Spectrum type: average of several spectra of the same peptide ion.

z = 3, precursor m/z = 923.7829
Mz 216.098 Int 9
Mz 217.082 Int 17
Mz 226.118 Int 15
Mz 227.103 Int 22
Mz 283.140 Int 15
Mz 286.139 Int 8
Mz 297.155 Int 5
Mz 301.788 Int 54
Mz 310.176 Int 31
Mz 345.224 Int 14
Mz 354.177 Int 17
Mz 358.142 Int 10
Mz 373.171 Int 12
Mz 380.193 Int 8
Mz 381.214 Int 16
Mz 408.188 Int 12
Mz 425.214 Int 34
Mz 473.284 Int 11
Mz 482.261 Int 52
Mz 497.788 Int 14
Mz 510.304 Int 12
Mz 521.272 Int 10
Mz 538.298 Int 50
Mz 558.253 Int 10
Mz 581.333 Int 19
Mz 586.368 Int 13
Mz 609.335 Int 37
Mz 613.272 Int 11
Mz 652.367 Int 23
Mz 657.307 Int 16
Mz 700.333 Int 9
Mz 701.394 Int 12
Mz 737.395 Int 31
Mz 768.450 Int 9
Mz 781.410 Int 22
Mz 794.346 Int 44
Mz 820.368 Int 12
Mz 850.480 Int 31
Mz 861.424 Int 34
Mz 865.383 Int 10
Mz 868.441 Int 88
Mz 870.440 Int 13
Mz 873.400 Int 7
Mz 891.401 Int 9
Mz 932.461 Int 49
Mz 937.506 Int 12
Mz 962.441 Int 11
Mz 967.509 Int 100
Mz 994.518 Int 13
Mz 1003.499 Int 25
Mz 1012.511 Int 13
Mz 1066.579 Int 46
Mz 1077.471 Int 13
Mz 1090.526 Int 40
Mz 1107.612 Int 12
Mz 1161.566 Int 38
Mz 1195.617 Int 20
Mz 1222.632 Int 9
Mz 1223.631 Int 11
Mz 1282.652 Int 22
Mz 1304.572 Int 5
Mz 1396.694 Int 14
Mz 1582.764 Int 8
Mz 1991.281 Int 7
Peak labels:
217.08	int SE
226.12	int PQ
283.14	b3
286.14	int GLD
297.16	int PQA
310.18	y2
354.18	b4
381.21	y3
408.19	b5-NH3
425.21	b5
482.26	y4
510.30	a6
521.27	b6-NH3
538.30	b6
581.33	y5
609.34	b7
652.37	y6
737.40	b8
781.41	y7
850.48	b9
868.44	y8
967.51	y9
1066.58	y10
1195.62	y11
1282.65	y12
1396.69	y13
1582.76	y15
Matches:
  GPQAALAQIS[Phospho]GLDANSEVVSEAVTAYK (confidence 55%)
  GPQAALAQISGLDANS[Phospho]EVVSEAVTAYK (confidence 45%)
The site of the modification is ambiguous.

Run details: Taxon: Escherichia coli. Ion dissociation was performed by HCD.